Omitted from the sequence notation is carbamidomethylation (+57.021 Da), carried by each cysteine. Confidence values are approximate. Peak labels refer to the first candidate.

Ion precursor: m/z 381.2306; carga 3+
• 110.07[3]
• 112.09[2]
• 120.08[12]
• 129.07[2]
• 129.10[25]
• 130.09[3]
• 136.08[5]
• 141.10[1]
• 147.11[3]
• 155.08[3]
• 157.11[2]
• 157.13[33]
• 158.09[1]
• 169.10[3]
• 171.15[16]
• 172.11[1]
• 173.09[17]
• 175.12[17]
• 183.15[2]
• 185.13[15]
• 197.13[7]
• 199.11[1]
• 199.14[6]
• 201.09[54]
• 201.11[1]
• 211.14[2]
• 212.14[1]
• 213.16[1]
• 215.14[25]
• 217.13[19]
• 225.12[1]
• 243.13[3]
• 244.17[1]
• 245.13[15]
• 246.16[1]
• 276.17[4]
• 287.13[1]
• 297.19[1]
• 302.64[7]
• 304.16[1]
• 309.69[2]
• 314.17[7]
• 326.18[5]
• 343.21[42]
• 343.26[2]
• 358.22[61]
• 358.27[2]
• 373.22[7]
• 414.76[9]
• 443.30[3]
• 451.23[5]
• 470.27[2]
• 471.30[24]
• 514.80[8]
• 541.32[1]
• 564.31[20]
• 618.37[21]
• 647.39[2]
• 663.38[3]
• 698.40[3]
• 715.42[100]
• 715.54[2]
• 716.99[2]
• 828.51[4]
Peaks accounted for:
y1+ 175.12
y2+ 246.16
y3+ 343.21
y3++ 172.11
y4+ 471.30
y5+ 618.37
y5++ 309.69
y6+ 715.42
y6++ 358.22
y7+ 828.51
y7++ 414.76
y9++ 514.80
b2+ 185.13
b3+ 314.17
y1-H2O+ 157.11
y1-NH3+ 158.09
y3-NH3+ 326.18
y6-NH3+ 698.40
y8-H2O++ 470.27
a2+ 157.13
internal PA-CO 141.10
internal PA 169.10
internal AE-CO 173.09
internal IP-CO 183.15
internal AE 201.09
internal IP 211.14
internal EI-CO 215.14
internal PF-CO 217.13
internal EI-H2O 225.12
internal EI 243.13
internal PF 245.13
internal FK 276.17
internal KPA 297.19
internal PFK 373.22
internal PFKPA 541.32
R-NH3 immonium 112.09
F immonium 120.08
Proposed peptide: LAEIPFKPAR (prob. 99%)
Mods: none
Chemical formula: C54H88N14O13
Calculated monoisotopic mass: 1140.6655 Da
Mass error: +3.9 ppm
Backbone bonds with an ion: 9 of 9
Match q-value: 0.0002
From protein: Aconitate hydratase (LOC100838918, A0A0Q3F6L1)
Protein positions: 164-173
Neutral mass: 1140.670 Da

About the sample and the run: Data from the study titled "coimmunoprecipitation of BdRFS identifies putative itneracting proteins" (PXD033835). In terms of species, the sample is from Brachypodium distachyon. Experimental condition: material: leaf; health: healthy; extract: co-immunoprecipitation eluate, in-gel trypsin digest. Proteins were cut into peptides with trypsin. Fragmentation was carried out by HCD, with Q Exactive HF as the instrument.